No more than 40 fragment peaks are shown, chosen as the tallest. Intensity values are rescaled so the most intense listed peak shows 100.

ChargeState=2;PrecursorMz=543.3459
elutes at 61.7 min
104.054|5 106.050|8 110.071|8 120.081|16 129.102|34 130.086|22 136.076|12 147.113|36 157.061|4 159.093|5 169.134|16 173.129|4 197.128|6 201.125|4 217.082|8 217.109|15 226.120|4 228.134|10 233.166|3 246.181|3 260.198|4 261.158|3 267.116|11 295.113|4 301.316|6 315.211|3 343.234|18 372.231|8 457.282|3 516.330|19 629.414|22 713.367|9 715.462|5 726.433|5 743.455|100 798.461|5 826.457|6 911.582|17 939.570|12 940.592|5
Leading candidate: RFLVLNPVK
Conf.: 99%
Share of listed intensity explained: 74%
Bond coverage: 5 of 8
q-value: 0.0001
Observed mass: 1084.677 Da
Assignments:
147.113: y1
246.181: y2
343.234: y3
457.282: y4
516.330: b4
629.414: b5
315.211: b5++
743.455: b6
372.231: b6++
939.570: b8
129.102: y1-H2O
130.086: y1-NH3
726.433: b6-NH3
715.462: a6
911.582: a8
169.134: internal PV-CO
197.128: internal PV
228.134: internal LN
233.166: internal FL-CO
261.158: internal FL
120.081: immonium F

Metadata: Species of origin: Mus musculus. Brain regions lysed in SDS; MED FASP digestion with LysC then trypsin without cysteine alkylation; LC-MS/MS on Q Exactive HF; MaxQuant analysis with total protein approach quantification. Digestion of the proteins employed trypsin. Fragment spectra were generated by HCD and measured on Q Exactive HF.